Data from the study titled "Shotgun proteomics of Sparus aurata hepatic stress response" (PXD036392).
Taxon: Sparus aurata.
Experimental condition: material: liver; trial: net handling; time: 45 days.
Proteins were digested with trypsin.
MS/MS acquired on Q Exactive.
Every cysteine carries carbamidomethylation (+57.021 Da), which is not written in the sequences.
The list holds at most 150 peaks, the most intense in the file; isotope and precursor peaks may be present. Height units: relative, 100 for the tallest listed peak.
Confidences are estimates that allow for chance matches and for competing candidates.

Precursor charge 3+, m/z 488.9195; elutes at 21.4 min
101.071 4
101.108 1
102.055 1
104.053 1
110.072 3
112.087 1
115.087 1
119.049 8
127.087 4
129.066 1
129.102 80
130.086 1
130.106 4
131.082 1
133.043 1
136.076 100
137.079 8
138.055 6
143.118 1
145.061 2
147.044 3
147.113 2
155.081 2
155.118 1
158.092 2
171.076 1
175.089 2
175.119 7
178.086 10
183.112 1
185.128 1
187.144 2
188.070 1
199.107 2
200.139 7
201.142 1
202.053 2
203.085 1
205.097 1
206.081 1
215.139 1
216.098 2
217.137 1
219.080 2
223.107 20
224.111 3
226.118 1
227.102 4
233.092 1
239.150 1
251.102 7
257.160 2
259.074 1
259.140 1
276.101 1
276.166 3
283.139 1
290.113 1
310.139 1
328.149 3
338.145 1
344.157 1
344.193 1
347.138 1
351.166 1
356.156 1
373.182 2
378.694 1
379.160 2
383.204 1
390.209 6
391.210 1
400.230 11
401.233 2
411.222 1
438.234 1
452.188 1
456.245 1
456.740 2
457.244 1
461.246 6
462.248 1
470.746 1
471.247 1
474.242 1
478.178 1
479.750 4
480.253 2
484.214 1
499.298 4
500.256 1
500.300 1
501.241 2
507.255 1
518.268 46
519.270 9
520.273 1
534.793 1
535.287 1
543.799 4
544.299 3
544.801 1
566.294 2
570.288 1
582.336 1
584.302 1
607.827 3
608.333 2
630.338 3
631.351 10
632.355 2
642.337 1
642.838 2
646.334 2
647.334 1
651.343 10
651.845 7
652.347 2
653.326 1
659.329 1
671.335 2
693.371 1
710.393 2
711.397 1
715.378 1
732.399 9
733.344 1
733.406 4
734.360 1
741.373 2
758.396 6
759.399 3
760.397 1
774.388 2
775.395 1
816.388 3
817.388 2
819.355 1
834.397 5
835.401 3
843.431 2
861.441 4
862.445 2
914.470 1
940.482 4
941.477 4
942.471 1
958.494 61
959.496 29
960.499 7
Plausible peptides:
- YSGAKPETLGANTR, probability 99%
PTMs: none
Formula: C62H101N19O22
Monoisotopic mass: 1463.7369 Da
Cleavages seen: 12 of 13
Source protein: UDP-glucuronosyltransferase (LOC115582280, A0A671U3P6)
Residues: 340-353
Species: Sparus aurata
Fragment ions: 101.071 int(GA-CO), 101.108 immonium K, 102.055 immonium E, 112.087 immonium R-NH3, 129.066 int(GA), 136.076 immonium Y, 137.079 immonium Y iso1, 145.061 int(SG), 158.092 y1-NH3+, 175.119 y1+, 187.144 int(TL-CO), 199.107 int(PE-CO), 200.139 int(AK), 201.142 int(AK) iso1, 215.139 int(TL), 216.098 int(NT), 223.107 a2+, 224.111 a2+ iso1, 227.102 int(PE), 233.092 b2-H2O+, 251.102 b2+, 257.160 int(GAK), 259.140 y2-NH3+, 276.166 y2+, 290.113 b3-H2O+, 310.139 int(PET-H2O), 328.149 int(PET), 344.157 int(GANT), 344.193 int(SGAK), 351.166 a4+, 373.182 y3-NH3+, 379.160 b4+, 390.209 y3+, 391.210 y3+ iso1, 456.245 int(KPET), 461.246 y4+, 462.248 y4+ iso1, 470.746 y9-H2O++, 471.247 y9-H2O++ iso1, 474.242 b9++, 479.750 y9++, 480.253 y9++ iso1, 500.256 y5-H2O+, 501.241 y5-NH3+, 507.255 b5+, 518.268 y5+, 519.270 y5+ iso1, 520.273 y5+ iso2, 534.793 y10-H2O++, 535.287 y10-NH3++, 543.799 y10++, 544.299 y10++ iso1, 544.801 y10++ iso2, 607.827 y12++, 608.333 y12++ iso1, 631.351 y6+, 632.355 y6+ iso1, 642.337 y13-H2O++, 642.838 y13-H2O++ iso1, 651.343 y13++, 651.845 y13++ iso1, 652.347 y13++ iso2, 715.378 y7-NH3+, 732.399 y7+, 733.344 b7+, 733.406 y7+ iso1, 816.388 b8-H2O+, 817.388 b8-H2O+ iso1, 834.397 b8+, 835.401 b8+ iso1, 843.431 y8-H2O+, 861.441 y8+, 862.445 y8+ iso1, 940.482 y9-H2O+, 941.477 y9-H2O+ iso1, 958.494 y9+, 959.496 y9+ iso1, 960.499 y9+ iso2